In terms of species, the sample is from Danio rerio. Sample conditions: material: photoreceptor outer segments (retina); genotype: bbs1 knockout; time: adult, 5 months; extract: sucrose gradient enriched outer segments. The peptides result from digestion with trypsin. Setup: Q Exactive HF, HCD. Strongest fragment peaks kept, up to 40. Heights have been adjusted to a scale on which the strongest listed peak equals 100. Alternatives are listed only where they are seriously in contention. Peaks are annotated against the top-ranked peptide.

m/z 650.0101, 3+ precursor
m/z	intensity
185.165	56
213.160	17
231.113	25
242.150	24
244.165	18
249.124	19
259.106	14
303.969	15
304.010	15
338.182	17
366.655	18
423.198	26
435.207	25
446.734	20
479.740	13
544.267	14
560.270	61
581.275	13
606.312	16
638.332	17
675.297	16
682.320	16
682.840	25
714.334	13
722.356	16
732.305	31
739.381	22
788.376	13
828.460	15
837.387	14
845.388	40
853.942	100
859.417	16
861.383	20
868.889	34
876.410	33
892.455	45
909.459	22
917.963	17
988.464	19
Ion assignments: 853.942 = y14^2+ | 682.840 = y11^2+ | 242.150 = b2 | 739.381 = y12^2+ | 909.459 = y15-NH3^2+ | 338.182 = y2 | 917.963 = y15^2+
Potential peptides:
#1 LQTQLLALDREAEEYR	0.90
Mods: none
Elemental formula: C84H138N24O29
Calculated mass: 1947.0062 Da
Error: +1.2 ppm
Intensity explained: 23%
Bonds covered: 5 of 15
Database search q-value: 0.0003
Organism: Danio rerio
Probable co-eluting peptide: HHNEVDLLEAIDPNDSK (3+), giving 732.305 = b6 | 788.376 = y7 | 845.388 = b7 | 859.417 = y8